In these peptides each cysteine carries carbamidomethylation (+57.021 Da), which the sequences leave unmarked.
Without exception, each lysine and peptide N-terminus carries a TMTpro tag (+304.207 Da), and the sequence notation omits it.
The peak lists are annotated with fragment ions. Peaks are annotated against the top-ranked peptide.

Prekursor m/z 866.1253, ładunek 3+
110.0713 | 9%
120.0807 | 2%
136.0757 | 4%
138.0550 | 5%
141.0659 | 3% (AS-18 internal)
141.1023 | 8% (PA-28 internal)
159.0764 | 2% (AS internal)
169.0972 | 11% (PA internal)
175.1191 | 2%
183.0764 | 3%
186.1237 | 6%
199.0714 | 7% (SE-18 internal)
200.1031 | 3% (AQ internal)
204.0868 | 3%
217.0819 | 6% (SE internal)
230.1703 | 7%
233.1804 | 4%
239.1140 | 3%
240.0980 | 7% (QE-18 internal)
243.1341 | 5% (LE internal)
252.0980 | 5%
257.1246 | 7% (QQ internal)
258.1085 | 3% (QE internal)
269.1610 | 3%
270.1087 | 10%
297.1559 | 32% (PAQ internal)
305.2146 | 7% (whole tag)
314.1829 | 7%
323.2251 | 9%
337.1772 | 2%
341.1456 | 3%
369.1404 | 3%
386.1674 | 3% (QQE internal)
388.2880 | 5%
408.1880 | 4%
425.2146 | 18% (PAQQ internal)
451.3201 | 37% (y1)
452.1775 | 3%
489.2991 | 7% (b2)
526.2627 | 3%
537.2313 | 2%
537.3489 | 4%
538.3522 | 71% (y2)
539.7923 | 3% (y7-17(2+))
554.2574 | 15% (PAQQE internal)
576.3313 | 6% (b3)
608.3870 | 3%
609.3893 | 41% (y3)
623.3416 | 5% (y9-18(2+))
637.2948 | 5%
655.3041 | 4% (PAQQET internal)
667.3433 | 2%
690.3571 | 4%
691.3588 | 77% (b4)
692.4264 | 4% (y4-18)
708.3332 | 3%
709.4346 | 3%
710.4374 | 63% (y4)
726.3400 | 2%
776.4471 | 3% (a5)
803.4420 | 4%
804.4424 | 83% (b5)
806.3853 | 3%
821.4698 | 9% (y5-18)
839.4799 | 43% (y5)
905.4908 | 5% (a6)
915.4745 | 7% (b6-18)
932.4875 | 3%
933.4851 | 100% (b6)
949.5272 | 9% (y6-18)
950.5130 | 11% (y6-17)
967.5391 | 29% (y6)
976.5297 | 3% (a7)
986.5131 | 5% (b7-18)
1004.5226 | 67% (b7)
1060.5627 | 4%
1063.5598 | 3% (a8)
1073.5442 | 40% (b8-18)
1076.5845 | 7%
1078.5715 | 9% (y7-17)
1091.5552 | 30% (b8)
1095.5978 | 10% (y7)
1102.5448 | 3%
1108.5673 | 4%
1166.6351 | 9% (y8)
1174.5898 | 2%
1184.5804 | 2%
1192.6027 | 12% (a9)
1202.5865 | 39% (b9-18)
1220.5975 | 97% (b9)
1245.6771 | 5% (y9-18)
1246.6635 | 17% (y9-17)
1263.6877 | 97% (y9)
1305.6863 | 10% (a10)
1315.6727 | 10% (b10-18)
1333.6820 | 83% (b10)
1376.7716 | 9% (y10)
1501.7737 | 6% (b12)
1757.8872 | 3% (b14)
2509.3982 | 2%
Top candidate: PSSDLEASELPAQQETASK (secure, 99%)
Modified residues: only the fixed ones | Chemical formula: C98[13C]14H184N24[15N]4O41 | Mass error: +0.6 ppm | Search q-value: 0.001 | Source protein: Family with sequence similarity 114, member A2 (Fam114a2, A0ABK0LAK6) | Species: Rattus norvegicus | Precursor neutral mass: 2595.354 Da

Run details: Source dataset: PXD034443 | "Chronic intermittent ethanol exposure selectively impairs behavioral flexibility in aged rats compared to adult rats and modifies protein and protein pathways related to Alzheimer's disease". Derived from Rattus norvegicus. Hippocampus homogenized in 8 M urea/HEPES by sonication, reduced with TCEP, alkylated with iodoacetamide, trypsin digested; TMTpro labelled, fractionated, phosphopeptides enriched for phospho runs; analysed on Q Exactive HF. Sample conditions: material: hippocampus; time: young adult (8 weeks old at start); tmt mix: ethanol gavage and water gavage rats; fraction: 13. Protease used: trypsin. Instrument | Q Exactive HF.